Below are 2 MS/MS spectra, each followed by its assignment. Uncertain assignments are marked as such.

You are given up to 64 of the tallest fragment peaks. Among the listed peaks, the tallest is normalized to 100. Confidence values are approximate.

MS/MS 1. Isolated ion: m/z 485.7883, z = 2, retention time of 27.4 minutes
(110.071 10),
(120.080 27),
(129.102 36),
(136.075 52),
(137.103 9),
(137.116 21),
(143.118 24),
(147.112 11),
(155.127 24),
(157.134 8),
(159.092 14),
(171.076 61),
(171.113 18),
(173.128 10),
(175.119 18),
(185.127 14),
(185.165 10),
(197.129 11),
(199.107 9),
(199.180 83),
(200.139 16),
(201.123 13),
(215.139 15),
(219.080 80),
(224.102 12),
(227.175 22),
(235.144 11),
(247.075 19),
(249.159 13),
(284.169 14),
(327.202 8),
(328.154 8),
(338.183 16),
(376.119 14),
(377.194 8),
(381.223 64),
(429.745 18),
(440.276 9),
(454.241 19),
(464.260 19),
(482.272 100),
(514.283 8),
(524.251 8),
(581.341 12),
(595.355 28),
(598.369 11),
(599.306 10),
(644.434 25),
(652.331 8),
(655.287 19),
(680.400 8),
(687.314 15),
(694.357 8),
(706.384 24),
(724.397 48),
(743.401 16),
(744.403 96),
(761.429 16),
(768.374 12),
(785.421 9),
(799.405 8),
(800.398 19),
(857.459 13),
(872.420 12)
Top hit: LIYVTPEK(+8) [50%] or LLYVTPEK(+8) [50%]
Identified fragments, assuming the first:
- immonium Y, 136.075
- y1-H2O, 137.116
- y1, 155.127
- a2, 199.180
- b2, 227.175
- y2, 284.169
- TPE internal, 328.154
- y3, 381.223
- y4-H2O, 464.260
- y4, 482.272
- y5, 581.341
- y6, 744.403

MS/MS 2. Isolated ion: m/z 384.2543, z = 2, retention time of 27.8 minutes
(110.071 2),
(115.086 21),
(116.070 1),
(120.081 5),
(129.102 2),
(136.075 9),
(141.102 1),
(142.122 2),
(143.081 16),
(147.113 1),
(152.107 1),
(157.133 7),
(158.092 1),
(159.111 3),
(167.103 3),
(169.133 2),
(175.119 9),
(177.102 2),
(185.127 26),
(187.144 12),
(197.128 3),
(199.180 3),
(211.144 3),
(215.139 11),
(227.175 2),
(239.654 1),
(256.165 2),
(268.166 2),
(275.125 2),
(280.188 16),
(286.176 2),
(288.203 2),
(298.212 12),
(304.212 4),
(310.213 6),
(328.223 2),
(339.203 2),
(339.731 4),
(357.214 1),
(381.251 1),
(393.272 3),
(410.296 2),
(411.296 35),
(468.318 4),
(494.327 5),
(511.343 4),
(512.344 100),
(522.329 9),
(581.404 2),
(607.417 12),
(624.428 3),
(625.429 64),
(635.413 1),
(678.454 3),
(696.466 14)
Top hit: AALTIIR(+10) [70%] or AAITILR(+10) [30%]
Identified fragments, assuming the first:
- a2, 115.086
- b2, 143.081
- y1, 185.127
- LT-CO internal, 187.144
- LT-H2O internal, 197.128
- II-CO internal, 199.180
- LT internal, 215.139
- II internal, 227.175
- b3, 256.165
- ALT-H2O internal, 268.166
- ALT internal, 286.176
- y2, 298.212
- y5-H2O^2+, 304.212
- LTI-H2O internal, 310.213
- LTI internal, 328.223
- b4-H2O, 339.203
- y6-H2O^2+, 339.731
- b4, 357.214
- y3, 411.296
- y4, 512.344
- y5-H2O, 607.417
- y5, 625.429
- y6-H2O, 678.454
- y6, 696.466

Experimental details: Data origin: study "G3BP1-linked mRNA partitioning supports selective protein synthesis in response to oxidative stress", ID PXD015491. The sample analysed here came from Homo sapiens. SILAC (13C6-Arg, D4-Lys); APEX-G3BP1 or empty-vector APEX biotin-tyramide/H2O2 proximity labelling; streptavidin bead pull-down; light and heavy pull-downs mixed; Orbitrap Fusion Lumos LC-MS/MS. For digestion, trypsin was used. Recorded with HCD fragmentation (instrument: Orbitrap Fusion Lumos).